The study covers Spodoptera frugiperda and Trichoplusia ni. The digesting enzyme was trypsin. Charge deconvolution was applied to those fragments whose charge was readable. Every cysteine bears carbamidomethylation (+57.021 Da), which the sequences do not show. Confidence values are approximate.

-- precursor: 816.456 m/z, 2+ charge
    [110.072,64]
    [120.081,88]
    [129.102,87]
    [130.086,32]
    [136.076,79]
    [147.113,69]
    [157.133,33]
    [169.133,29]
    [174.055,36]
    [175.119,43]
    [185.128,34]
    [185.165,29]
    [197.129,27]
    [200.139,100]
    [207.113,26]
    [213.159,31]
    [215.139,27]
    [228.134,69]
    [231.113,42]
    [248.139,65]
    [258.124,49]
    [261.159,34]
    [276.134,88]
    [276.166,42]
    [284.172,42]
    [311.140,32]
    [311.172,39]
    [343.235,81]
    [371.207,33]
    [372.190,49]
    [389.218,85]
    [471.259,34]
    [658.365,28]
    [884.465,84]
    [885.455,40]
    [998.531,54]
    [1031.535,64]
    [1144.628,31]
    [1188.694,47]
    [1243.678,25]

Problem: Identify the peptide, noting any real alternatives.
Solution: QFIVLFPEGGFLHK
Posterior probability: 0.90

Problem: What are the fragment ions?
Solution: imm H (110.072); imm F (120.081); y1-H2O (129.102); y1-NH3 (130.086); y1 (147.113); internal IV-CO (185.165); internal IV (213.159); a2 (248.139); b2-H2O (258.124); internal FI (261.159); b2 (276.134); y2 (284.172); b3-H2O (371.207); b3-NH3 (372.190); b3 (389.218); b4-NH3 (471.259); y6 (658.365); y8 (884.465); y9 (1031.535); y10 (1144.628); y11 (1243.678)

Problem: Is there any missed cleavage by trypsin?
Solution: Missed cleavages: none.

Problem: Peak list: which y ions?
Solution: y1, y2, y6, y8, y9, y10 and y11.

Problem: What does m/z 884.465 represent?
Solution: m/z: 884.465 | Ion: y8 | Description: the last 8 residues (PEGGFLHK), charge 1+

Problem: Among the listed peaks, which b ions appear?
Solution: b2 and b3.